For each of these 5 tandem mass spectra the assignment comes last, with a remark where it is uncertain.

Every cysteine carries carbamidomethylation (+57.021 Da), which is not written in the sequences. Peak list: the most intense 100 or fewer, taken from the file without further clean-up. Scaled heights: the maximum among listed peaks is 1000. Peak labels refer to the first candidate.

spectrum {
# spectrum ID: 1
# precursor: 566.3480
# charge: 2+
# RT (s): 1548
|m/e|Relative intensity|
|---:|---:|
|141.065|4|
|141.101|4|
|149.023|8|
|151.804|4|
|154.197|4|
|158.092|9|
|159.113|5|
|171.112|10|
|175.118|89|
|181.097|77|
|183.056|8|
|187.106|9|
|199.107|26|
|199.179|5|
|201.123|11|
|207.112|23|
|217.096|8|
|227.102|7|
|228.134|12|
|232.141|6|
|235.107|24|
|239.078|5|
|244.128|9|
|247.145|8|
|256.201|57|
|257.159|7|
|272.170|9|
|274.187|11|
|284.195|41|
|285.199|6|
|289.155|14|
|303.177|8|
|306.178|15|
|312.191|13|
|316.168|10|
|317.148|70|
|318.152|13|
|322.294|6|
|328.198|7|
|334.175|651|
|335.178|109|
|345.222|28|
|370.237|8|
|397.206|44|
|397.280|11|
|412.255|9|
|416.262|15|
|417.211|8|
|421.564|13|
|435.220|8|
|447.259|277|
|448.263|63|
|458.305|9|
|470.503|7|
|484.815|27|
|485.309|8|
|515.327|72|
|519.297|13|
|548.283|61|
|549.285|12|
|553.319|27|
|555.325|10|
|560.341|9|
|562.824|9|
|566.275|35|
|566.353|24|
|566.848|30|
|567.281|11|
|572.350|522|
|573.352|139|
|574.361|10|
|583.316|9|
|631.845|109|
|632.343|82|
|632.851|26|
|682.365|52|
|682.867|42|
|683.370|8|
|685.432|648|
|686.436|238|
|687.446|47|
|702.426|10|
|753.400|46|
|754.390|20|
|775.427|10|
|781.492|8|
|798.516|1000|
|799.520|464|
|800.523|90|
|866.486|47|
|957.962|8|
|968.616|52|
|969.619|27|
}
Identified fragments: 175.118 is y1 +R; 274.187 is y2 +V; 345.222 is y3 +A; 458.305 is y4 +L; 515.327 is y5 +G; 572.350 is y6 +G; 685.432 is y7 +L; 798.516 is y8 +L; 334.175 is b2 +(ac)-YK; 447.259 is b3 +L; 560.341 is b4 +L; 158.092 is y1-NH3; 257.159 is y2-NH3; 328.198 is y3-NH3; 555.325 is y6-NH3; 781.492 is y8-NH3; 316.168 is b2-H2O; 317.148 is b2-NH3; 306.178 is a2; 171.112 is int LG; 228.134 is int LGG; 284.195 is int LLG; 285.199 is int LLG M+1; 318.152 is b2-NH3 M+1; 335.178 is b2 M+1; 448.263 is b3 M+1; 573.352 is y6 M+1; 574.361 is y6 M+2; 686.436 is y7 M+1; 799.520 is y8 M+1; 800.523 is y8 M+2
Putative peptide: (ac)-YKLLGGLAVR 0.70; or YK(ac)LLGGLAVR 0.30
The site of the modification is ambiguous.

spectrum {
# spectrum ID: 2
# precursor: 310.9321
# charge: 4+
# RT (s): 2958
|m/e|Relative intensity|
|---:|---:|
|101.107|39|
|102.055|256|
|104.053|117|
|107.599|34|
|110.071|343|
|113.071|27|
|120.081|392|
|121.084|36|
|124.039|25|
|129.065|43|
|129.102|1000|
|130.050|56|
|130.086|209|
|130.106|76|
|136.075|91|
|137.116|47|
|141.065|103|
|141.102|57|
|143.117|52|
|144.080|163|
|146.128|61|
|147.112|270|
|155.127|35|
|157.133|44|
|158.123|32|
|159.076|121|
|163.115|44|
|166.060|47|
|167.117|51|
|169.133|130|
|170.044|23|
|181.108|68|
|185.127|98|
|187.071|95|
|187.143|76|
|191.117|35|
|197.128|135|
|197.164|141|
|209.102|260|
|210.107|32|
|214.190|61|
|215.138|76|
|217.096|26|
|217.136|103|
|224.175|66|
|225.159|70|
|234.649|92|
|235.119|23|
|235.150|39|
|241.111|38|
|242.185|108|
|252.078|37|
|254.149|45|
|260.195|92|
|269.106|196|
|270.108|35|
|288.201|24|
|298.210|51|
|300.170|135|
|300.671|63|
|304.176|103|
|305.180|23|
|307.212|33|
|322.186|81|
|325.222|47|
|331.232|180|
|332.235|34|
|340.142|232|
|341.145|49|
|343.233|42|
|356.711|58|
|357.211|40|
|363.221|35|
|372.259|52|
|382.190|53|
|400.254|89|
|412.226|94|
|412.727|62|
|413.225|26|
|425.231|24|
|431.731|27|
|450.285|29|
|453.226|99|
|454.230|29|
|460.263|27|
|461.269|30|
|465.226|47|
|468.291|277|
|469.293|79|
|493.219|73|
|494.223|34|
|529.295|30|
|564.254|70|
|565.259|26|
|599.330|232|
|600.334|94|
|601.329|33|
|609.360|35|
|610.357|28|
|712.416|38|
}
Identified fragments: 147.112 is y1 +K; 260.195 is y2 +L; 331.232 is y3 +A; 468.291 is y4 +H; 234.649 is y4²⁺; 599.330 is y5 +M; 300.170 is y5²⁺; 712.416 is y6 +I; 356.711 is y6²⁺; 242.185 is b2 +KI; 343.233 is b3 +T; 400.254 is b4 +G; 529.295 is b5 +E; 129.102 is y1-H2O; 130.086 is y1-NH3; 412.226 is y7-H2O²⁺; 224.175 is b2-H2O; 225.159 is b2-NH3; 325.222 is b3-H2O; 163.115 is b3-H2O²⁺; 101.107 is a1; 214.190 is a2; 372.259 is a4; 322.186 is int HAL; 340.142 is int MHA; 382.190 is int IMH; 453.226 is int IMHA; 102.055 is immonium E; 104.053 is immonium M; 110.071 is immonium H; 130.106 is y1-H2O M+1; 235.150 is y4²⁺ M+1; 300.671 is y5²⁺ M+1; 332.235 is y3 M+1; 341.145 is int MHA M+1; 357.211 is y6²⁺ M+1; 412.727 is y7-H2O²⁺ M+1; 413.225 is y7-H2O²⁺ M+2; 454.230 is int IMHA M+1; 469.293 is y4 M+1; 600.334 is y5 M+1
Putative peptide: KITGEIMHALK 0.99

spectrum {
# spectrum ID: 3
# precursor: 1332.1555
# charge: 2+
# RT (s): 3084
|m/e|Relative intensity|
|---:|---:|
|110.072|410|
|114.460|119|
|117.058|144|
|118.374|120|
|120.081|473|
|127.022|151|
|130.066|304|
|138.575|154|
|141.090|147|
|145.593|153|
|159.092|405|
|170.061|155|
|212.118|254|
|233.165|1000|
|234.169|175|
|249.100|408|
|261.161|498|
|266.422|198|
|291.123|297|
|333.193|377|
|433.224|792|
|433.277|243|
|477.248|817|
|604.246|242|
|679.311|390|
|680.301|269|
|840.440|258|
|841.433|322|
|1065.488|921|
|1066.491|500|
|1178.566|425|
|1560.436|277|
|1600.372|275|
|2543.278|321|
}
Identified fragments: 333.193 is y2 +WK; 477.248 is y4 +GS; 679.311 is y6 +SD; 1065.488 is y10; 1178.566 is y11 +I; 261.161 is b2 +FI; 840.440 is b7; 233.165 is a2; 110.072 is immonium H; 120.081 is immonium F; 159.092 is immonium W; 234.169 is a2 M+1; 1066.491 is y10 M+1
Putative peptide: FIVQHTNPFNTWIGLTDSDGSWK 0.90

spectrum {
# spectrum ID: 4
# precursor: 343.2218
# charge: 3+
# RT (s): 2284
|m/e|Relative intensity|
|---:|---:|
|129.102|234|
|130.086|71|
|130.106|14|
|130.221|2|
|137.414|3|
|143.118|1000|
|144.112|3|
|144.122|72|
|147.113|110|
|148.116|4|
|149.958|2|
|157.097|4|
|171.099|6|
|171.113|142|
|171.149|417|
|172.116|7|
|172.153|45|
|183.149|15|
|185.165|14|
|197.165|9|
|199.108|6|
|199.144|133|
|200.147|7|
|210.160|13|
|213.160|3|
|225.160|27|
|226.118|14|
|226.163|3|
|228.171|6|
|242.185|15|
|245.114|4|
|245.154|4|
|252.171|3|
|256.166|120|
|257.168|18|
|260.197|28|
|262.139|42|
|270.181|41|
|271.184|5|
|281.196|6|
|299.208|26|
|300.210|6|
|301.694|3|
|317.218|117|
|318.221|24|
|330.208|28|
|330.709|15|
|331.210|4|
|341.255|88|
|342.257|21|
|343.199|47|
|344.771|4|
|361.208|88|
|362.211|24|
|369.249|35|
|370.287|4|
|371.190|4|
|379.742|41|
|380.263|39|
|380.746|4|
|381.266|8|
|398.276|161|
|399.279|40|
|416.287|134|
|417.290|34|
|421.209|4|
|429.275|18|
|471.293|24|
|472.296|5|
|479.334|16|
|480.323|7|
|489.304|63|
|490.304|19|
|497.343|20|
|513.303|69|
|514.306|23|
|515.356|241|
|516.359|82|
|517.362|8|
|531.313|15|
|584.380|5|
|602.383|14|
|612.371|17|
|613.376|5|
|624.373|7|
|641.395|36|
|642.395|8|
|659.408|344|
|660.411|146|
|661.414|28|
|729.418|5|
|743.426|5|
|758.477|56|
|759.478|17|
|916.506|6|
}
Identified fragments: 147.113 is y1 +K; 262.139 is y2 +D; 361.208 is y3 +V; 489.304 is y4 +K; 245.154 is y4²⁺; 602.383 is y5 +I; 301.694 is y5²⁺; 659.408 is y6 +G; 330.208 is y6²⁺; 758.477 is y7 +V; 379.742 is y7²⁺; 429.275 is y8²⁺ +V; 171.113 is b2 +GI; 270.181 is b3 +V; 369.249 is b4 +V; 129.102 is y1-H2O; 130.086 is y1-NH3; 245.114 is y2-NH3; 343.199 is y3-H2O; 471.293 is y4-H2O; 584.380 is y5-H2O; 641.395 is y6-H2O; 252.171 is b3-H2O; 143.118 is a2; 242.185 is a3; 341.255 is a4; 157.097 is int VG; 171.149 is int VV-CO; 185.165 is int IV-CO; 199.144 is int VV; 213.160 is int IV; 228.171 is int KV; 256.166 is int VVG; 299.208 is int GIK; 398.276 is int VGIK; 130.106 is y1-H2O M+1; 144.122 is a2 M+1; 148.116 is y1 M+1; 172.116 is b2 M+1; 172.153 is int VV-CO M+1; 200.147 is int VV M+1; 257.168 is int VVG M+1; 271.184 is b3 M+1; 300.210 is int GIK M+1; 330.709 is y6²⁺ M+1; 331.210 is y6²⁺ M+2; 342.257 is a4 M+1; 362.211 is y3 M+1; 399.279 is int VGIK M+1; 472.296 is y4-H2O M+1; 490.304 is y4 M+1; 642.395 is y6-H2O M+1; 660.411 is y6 M+1; 661.414 is y6 M+2; 759.478 is y7 M+1
Putative peptide: GIVVGIKVDK 0.99

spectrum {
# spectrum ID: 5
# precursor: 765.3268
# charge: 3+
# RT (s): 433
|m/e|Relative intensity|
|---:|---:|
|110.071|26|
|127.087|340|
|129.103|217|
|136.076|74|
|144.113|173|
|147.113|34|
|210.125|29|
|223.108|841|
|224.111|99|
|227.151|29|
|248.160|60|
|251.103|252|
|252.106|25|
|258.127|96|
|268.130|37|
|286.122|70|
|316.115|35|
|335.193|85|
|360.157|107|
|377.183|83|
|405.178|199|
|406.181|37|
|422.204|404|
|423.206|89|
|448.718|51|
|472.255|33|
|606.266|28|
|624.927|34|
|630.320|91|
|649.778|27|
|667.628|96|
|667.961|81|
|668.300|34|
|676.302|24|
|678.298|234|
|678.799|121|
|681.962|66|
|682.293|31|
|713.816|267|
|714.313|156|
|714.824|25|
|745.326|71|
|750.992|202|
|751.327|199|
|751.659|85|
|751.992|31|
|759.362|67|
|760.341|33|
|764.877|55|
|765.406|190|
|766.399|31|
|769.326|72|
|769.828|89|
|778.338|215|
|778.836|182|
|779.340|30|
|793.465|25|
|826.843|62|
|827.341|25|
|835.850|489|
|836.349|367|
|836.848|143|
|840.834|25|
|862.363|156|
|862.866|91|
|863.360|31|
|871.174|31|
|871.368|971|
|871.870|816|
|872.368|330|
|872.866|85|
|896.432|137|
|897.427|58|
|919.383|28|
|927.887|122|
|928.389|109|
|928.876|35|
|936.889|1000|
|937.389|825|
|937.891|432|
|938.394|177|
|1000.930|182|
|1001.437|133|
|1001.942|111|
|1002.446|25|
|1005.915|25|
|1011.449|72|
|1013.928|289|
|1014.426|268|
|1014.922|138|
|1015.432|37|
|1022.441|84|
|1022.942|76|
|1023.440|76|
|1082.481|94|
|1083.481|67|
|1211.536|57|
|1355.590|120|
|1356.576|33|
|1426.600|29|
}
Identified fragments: 147.113 is y1 +K; 248.160 is y2 +T; 335.193 is y3 +S; 472.255 is y4 +H; 630.320 is y6 +GT; 759.362 is y7 +E; 896.432 is y8 +H; 448.718 is y8²⁺; 1011.449 is y9 +D; 1082.481 is y10 +A; 1211.536 is y11 +E; 606.266 is y11²⁺; 649.778 is y12²⁺ +S; 1355.590 is y13 +G; 678.298 is y13²⁺; 1426.600 is y14 +A; 713.816 is y14²⁺; 778.338 is y15²⁺ +E; 835.850 is y16²⁺ +D; 871.368 is y17²⁺ +A; 936.889 is y18²⁺ +M; 624.927 is y18³⁺; 1022.441 is y19²⁺ +K(carb); 681.962 is y19³⁺; 251.103 is b2 +SY; 422.204 is b3 +K(carb); 129.103 is y1-H2O; 769.326 is y15-H2O²⁺; 769.828 is y15-NH3²⁺; 826.843 is y16-H2O²⁺; 862.363 is y17-H2O²⁺; 927.887 is y18-H2O²⁺; 1013.928 is y19-NH3²⁺; 405.178 is b3-NH3; 223.108 is a2; 316.115 is int ADE; 110.071 is immonium H; 136.076 is immonium Y; 224.111 is a2 M+1; 252.106 is b2 M+1; 406.181 is b3-NH3 M+1; 423.206 is b3 M+1; 678.799 is y13²⁺ M+1; 682.293 is y19³⁺ M+1; 714.313 is y14²⁺ M+1; 778.836 is y15²⁺ M+1; 779.340 is y15²⁺ M+2; 827.341 is y16-H2O²⁺ M+1; 836.349 is y16²⁺ M+1; 836.848 is y16²⁺ M+2; 862.866 is y17-H2O²⁺ M+1; 863.360 is y17-H2O²⁺ M+2; 871.870 is y17²⁺ M+1; 872.368 is y17²⁺ M+2; 872.866 is y17²⁺ M+3; 928.389 is y18-H2O²⁺ M+1; 937.389 is y18²⁺ M+1; 937.891 is y18²⁺ M+2; 938.394 is y18²⁺ M+3; 1014.426 is y19-NH3²⁺ M+1; 1014.922 is y19-NH3²⁺ M+2; 1015.432 is y19-NH3²⁺ M+3; 1022.942 is y19²⁺ M+1; 1023.440 is y19²⁺ M+2; 1083.481 is y10 M+1
Putative peptide: SYK(carb)MADEAGSEADHEGTHSTK 0.60; or (carb)-SYKMADEAGSEADHEGTHSTK 0.40
The site of the modification is ambiguous.

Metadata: The sample material stems from Homo sapiens. Protease used: trypsin. Acquired with HCD fragmentation.